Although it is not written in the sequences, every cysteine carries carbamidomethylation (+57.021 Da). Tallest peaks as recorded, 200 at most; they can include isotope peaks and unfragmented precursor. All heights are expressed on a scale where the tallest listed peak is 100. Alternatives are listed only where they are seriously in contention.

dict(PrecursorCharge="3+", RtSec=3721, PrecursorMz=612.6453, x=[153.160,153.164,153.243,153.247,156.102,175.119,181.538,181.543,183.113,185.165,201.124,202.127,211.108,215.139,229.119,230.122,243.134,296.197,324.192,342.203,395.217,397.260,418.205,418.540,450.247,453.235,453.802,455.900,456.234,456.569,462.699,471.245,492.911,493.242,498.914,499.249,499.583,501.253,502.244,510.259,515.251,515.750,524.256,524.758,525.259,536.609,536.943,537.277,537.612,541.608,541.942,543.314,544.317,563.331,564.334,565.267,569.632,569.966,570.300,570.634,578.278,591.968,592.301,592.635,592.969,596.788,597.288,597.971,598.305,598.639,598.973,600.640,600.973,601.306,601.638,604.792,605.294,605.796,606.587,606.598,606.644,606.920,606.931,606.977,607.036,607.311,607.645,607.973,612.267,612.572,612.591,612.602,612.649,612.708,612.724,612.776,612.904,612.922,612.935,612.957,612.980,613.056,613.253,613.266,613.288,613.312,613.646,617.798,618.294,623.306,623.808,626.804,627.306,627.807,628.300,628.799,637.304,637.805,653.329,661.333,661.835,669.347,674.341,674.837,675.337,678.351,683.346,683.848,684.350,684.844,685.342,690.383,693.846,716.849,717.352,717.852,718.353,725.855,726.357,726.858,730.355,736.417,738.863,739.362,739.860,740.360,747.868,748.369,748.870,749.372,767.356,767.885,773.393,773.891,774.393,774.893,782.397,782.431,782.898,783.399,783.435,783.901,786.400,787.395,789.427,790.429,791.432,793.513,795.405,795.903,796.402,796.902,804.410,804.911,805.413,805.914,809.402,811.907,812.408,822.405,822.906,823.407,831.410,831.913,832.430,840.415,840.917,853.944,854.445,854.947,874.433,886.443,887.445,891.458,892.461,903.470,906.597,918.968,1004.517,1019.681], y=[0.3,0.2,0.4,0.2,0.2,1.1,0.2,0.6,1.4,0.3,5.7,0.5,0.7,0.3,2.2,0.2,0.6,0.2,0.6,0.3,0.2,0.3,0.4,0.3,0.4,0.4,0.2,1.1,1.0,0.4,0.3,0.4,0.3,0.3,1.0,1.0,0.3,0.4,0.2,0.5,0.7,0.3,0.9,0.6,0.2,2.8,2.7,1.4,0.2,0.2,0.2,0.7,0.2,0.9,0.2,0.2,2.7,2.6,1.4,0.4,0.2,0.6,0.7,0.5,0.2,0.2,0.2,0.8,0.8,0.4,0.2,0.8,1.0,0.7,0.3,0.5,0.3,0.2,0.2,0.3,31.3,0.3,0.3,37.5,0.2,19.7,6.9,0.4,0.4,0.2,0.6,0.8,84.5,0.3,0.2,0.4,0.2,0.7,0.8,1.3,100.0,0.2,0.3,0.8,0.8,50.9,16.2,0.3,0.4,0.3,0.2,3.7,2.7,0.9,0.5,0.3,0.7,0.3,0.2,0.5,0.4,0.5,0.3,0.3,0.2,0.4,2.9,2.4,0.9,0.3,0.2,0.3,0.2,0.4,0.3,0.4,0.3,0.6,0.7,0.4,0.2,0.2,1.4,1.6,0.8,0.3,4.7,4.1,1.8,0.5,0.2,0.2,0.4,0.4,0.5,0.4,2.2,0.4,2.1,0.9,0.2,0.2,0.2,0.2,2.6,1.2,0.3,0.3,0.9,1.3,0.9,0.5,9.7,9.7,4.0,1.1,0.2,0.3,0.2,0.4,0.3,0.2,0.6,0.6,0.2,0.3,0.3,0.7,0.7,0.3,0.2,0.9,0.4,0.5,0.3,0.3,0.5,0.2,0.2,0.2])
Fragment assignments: none made
Possible sequences: not identified
Observed mass: 1834.914 Da

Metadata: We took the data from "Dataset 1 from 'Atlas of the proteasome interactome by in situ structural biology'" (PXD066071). The sample is from Homo sapiens. Conditions of this sample: treatment: in situ SDA crosslinking with UV; fraction: SEC fraction 7. Enzyme used for proteolysis: trypsin. MS instrument: Orbitrap Eclipse.